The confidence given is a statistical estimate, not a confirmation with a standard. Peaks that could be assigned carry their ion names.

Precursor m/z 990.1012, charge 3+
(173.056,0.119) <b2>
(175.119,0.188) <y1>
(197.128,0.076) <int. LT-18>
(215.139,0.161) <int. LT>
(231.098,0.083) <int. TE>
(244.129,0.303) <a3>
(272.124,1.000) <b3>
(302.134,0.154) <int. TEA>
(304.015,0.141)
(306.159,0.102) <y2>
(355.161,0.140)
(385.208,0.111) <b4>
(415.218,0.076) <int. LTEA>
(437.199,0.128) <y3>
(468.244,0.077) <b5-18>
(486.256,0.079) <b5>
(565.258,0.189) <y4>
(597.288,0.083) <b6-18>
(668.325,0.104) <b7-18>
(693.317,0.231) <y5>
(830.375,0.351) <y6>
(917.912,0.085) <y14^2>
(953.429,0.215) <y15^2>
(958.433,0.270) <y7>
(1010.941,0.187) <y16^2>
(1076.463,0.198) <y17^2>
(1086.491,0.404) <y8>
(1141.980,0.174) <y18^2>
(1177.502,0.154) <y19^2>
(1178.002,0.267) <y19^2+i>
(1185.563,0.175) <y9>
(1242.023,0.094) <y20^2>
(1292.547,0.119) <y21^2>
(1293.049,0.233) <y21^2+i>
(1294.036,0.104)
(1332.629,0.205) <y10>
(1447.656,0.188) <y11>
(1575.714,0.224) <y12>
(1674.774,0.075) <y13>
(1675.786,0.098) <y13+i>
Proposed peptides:
1. DGVLTEAMMDAC(+57.02)VQDFVQQHQQMMR, 99%
Modified residues: carbamidomethylation on C12
Molecular formula: C121H194N36O41S5
Theoretical neutral mass: 2967.2806 Da
Mass error: +0.4 ppm
Explained intensity: 95%
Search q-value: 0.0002
Source protein: ATPase family AAA domain-containing protein 3C (ATAD3C, Q5T2N8)

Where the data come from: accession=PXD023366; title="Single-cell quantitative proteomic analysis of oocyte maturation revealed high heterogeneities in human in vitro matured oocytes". Sample origin: Homo sapiens. Conditions of this sample: material: oocyte (single cell); time: metaphase II; treatment: in vitro maturation. Proteins were digested with trypsin. The fragmentation method was HCD, and the measurements were made on Q Exactive HF.